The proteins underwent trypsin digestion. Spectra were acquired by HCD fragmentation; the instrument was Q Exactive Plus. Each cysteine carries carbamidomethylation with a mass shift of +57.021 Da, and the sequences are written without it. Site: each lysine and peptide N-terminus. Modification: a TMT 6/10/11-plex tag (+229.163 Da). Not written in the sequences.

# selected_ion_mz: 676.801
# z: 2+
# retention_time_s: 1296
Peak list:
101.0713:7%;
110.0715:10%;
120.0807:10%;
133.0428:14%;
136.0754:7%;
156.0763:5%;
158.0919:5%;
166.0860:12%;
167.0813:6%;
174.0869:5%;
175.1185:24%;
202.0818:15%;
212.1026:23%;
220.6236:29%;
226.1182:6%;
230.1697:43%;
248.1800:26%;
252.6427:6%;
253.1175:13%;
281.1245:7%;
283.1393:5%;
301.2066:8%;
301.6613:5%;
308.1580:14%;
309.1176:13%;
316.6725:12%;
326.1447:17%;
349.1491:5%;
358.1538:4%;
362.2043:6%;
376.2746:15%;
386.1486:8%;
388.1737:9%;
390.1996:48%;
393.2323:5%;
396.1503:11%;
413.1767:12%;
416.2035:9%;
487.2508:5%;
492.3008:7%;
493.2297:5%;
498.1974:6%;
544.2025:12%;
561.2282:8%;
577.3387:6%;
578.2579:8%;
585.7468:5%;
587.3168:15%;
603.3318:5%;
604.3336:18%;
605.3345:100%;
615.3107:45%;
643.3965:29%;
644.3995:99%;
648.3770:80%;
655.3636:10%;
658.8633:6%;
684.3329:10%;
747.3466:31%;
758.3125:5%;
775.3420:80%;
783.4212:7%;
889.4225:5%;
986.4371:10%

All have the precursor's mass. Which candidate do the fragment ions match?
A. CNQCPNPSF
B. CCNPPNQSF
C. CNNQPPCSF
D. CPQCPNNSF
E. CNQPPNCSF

CPQCPNNSF, choice D.

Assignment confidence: 99%
Assigned peaks:
* 166.0860 = y1
* 253.1175 = y2
* 578.2579 = y5
* 390.1996 = b1
* 487.2508 = b2
* 615.3107 = b3
* 775.3420 = b4
* 986.4371 = b6
* 349.1491 = y3-18
* 561.2282 = y5-17
* 758.3125 = b4-17
* 362.2043 = a1
* 587.3168 = a3
* 747.3466 = a4
* 326.1447 = int(PNN)
* 386.1486 = int(PQC)
* 413.1767 = int(PNNS)
* 101.0713 = imm Q
* 120.0807 = imm F
* 133.0428 = imm C(cam)
* 230.1697 = tag ion